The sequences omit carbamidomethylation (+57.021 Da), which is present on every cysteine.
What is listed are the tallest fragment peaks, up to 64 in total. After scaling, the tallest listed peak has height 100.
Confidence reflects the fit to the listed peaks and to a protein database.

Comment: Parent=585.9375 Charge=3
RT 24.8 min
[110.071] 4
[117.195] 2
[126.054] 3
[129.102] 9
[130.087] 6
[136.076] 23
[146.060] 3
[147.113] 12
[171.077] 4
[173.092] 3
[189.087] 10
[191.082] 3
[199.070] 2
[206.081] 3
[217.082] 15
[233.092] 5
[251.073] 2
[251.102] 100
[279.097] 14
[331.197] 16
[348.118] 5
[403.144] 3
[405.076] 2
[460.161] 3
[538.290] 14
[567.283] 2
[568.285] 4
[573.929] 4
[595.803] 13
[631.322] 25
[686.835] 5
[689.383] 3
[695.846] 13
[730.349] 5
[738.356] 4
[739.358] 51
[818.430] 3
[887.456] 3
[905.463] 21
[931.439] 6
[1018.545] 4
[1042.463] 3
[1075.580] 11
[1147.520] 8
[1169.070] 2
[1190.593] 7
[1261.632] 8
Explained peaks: 147.113 [y1 +K]; 331.197 [y3 +PS]; 689.383 [y6 +RTT]; 818.430 [y7 +E]; 905.463 [y8 +S]; 1018.545 [y9 +L]; 1075.580 [y10 +G]; 538.290 [y10(2+)]; 1190.593 [y11 +D]; 595.803 [y11(2+)]; 1261.632 [y12 +A]; 631.322 [y12(2+)]; 695.846 [y13(2+) +E]; 739.358 [y14(2+) +S]; 279.097 [b2 +DY]; 129.102 [y1-H2O]; 130.087 [y1-NH3]; 887.456 [y8-H2O]; 686.835 [y13-H2O(2+)]; 730.349 [y14-H2O(2+)]; 348.118 [b3-H2O]; 251.102 [a2]; 189.087 [int. SE-CO]; 199.070 [int. SE-H2O]; 217.082 [int. SE]; 403.144 [int. SEAD]; 136.076 [imm. Y]
Rank 1: DYSEADGLSERTTPSK (confident)
Chemical formula: C72H114N20O31 | Calculated monoisotopic mass: 1754.7959 Da | Mass error: -3.0 ppm | Explained intensity: 85% | Neutral mass: 1754.791 Da

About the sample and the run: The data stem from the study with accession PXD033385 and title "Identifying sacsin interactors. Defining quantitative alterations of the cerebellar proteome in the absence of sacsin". The study's record names Homo sapiens and Mus musculus. The study asks what sacsin, the protein lost in the neurodegenerative ataxia ARSACS, does in neurons. Endogenous sacsin was immunoprecipitated from SH-SY5Y cells differentiated into neurons, with SACS knockout cells as the negative control, to find its interactors. Label-free proteomics compared cerebella of 5-month-old Sacs knockout and wild-type mice (3 each, each injected twice). Sample conditions: strain: C57BL/6; material: cerebellum; genotype: wild type; extract: whole tissue lysate (8 M urea); method: Orbitrap Exploris 480. Digestion protease: trypsin. The technique used to fragment the peptides was HCD.